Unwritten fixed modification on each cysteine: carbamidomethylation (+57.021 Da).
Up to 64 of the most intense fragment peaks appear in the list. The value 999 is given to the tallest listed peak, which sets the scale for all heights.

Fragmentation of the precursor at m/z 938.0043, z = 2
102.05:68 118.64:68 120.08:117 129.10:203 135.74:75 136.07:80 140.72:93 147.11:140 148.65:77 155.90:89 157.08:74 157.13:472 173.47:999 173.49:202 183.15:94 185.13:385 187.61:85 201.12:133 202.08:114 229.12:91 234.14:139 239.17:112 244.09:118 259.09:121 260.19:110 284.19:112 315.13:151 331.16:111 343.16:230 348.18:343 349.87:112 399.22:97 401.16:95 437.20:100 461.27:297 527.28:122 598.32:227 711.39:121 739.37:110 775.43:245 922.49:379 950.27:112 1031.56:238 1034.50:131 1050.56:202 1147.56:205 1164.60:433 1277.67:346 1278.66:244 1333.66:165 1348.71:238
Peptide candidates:
#1 AIVDQALNQFSNLLNSK (prob. 99%)
Mods: none; Calculated mass: 1873.9898 Da; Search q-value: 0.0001
Peak labels: Imm-F = 120.08, y(1)-H2O = 129.10, y(1) = 147.11, a(2) = 157.13, b(2) = 185.13, int(SN) = 202.08, y(2) = 234.14, int(DQ) = 244.09, b(3) = 284.19, int(DQA) = 315.13, y(3)-NH3 = 331.16, int(VDQ) = 343.16, y(3) = 348.18, b(4) = 399.22, y(4) = 461.27, b(5) = 527.28, b(6) = 598.32, b(7) = 711.39, y(7) = 775.43, y(8) = 922.49, y(9) = 1050.56, y(10)-NH3 = 1147.56, y(10) = 1164.60, y(11) = 1277.67, y(12) = 1348.71

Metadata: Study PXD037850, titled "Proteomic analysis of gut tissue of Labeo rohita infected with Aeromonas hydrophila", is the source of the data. Source species: Labeo rohita. Experimental condition: material: intestine tissue; treatment: vehicle (PBS injection); time: 48 hours post infection. Protease used: trypsin. How were the spectra acquired? On Orbitrap Fusion, using HCD.